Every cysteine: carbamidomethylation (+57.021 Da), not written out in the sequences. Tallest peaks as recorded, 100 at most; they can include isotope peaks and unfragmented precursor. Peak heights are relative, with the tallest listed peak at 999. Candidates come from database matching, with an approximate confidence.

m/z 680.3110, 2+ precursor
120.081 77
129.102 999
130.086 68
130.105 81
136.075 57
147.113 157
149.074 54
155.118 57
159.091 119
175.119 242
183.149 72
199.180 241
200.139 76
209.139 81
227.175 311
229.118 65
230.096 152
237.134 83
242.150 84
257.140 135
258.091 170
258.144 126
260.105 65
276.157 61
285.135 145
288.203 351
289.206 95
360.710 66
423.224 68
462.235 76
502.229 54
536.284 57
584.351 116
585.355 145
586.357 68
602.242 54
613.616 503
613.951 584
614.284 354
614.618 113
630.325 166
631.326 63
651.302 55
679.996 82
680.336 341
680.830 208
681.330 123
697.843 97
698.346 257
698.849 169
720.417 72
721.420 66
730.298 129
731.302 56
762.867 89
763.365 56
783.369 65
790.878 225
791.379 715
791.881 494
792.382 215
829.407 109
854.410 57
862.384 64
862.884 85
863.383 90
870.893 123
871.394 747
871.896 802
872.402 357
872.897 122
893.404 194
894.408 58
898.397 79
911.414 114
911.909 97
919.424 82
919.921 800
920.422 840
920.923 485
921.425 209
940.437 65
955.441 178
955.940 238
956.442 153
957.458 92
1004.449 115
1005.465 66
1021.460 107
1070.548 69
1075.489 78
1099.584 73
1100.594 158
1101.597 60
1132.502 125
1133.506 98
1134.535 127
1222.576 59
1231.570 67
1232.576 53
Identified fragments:
147.113 y(1)
276.157 y(2)
462.235 y(3)
630.325 y(5)
1075.489 y(9)
285.135 b(2)
602.242 b(5)
730.298 b(6)
898.397 b(8)
129.102 y(1)-H2O
130.086 y(1)-NH3
258.144 y(2)-H2O
257.140 a(2)
120.081 immonium F
159.091 immonium W
130.105 y(1)-H2O iso1
631.326 y(5) iso1
731.302 b(6) iso1
Likeliest peptide: HFDMAQPAWEK
Certainty: probable
Monoisotopic mass: 1358.6078 Da; Share of listed intensity explained: 15%; Bond coverage: 6 of 10; Stretches of unproven order: H1-F2, D3-A5, P7-A8

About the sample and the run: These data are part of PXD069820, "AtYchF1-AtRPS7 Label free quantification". Species of origin: Arabidopsis thaliana. Conditions of this sample: material: whole seedlings; time: 11 days old. Protein cleavage by trypsin. Acquired on Orbitrap Fusion Lumos with HCD.